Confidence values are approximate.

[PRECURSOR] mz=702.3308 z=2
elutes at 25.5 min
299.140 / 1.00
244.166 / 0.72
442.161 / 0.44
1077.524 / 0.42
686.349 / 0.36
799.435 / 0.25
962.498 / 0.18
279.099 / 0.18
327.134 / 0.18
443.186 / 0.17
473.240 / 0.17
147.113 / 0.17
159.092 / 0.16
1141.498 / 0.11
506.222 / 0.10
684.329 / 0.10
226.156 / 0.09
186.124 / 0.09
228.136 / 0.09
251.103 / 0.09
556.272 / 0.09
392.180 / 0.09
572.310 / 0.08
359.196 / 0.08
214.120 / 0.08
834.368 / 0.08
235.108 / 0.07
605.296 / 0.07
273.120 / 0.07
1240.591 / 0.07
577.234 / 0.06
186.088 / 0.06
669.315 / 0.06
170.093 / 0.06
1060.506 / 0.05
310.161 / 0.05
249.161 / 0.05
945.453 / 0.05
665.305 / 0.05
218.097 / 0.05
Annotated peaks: 147.113: y1, 186.124: int(NV-CO), 214.120: int(NV), 226.156: y2-H2O, 228.136: int(IN), 244.166: y2, 251.103: int(YD-CO), 279.099: int(YD), 299.140: a2, 327.134: b2, 359.196: y3, 392.180: int(DYI), 442.161: b3, 473.240: y4, 572.310: y5, 669.315: y6-NH3, 686.349: y6, 799.435: y7, 962.498: y8, 1060.506: y9-NH3, 1077.524: y9, 1240.591: y10
Call: YYDYINVNDPK
Certainty: 99%
Other contenders: n/a
Chemical formula: C65H90N14O21
Error: +4.7 ppm
Neutral mass: 1402.647 Da
Stretches of unproven order: none

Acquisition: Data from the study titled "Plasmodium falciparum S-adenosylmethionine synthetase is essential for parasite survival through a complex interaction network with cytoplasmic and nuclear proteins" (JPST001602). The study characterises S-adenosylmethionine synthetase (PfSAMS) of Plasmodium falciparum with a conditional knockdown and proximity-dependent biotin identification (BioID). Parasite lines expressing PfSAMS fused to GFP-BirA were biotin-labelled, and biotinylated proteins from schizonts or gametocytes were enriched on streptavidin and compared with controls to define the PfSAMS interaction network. Biotin labelling (50 µM); streptavidin bead enrichment; SP3 tryptic digestion; nanoLC on HSS-T3 C18 with a 40-min gradient; Orbitrap Exploris 480 positive-mode DDA Top10; label-free quantification in MaxQuant; three technical replicates. Recorded for this sample: organism: Plasmodium falciparum; strain: NF54; extract: streptavidin pull-down of biotinylated proteins; method: nanoLC-MS/MS Orbitrap Exploris 480 DDA positive mode. Protein digestion was performed with trypsin. Method used for fragmentation: HCD.